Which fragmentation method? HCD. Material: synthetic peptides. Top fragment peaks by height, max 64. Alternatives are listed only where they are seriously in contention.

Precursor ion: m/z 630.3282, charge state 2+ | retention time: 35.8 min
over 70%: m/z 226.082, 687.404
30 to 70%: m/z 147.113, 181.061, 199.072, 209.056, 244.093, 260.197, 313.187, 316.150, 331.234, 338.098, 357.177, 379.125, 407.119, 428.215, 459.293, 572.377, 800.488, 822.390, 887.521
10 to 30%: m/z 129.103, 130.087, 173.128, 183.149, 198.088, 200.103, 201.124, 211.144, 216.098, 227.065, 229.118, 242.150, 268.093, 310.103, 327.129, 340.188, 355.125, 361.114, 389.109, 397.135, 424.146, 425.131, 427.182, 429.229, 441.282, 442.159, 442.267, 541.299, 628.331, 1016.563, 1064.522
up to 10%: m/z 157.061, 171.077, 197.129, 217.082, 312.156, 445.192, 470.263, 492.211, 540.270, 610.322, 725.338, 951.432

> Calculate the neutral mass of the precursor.
1258.642 Da. Working: subtract the proton mass 1.00728 from the m/z, then multiply by 2.

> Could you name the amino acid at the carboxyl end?
That is lysine (K).

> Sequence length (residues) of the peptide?
11 residues.

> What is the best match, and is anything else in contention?
#1 ENESLDLQALK, probability 0.99

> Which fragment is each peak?
y1 (147.113); y2 (260.197); y3 (331.234); y4 (459.293); y5 (572.377); y6 (687.404); y7 (800.488); y8 (887.521); y9 (1016.563); b2 (244.093); y1-H2O (129.103); y1-NH3 (130.087); y4-H2O (441.282); y4-NH3 (442.267); b2-H2O (226.082); b2-NH3 (227.065); b3-H2O (355.125); b4-H2O (442.159); a2 (216.098); int SL-CO (173.128); int ES-H2O (199.072); int QA (200.103); int SL (201.124); int ES (217.082); int LD (229.118); int LQ (242.150); int LQA (313.187); int SLD (316.150); int DLQ (357.177); int DLQA (428.215); int ESLD (445.192); int LDLQ (470.263)

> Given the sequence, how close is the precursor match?
Theoretical m/z = 630.3275, thus error = +1.1 ppm.

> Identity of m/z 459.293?
m/z 459.293 represents y4, namely the last 4 residues (QALK), charge 1+.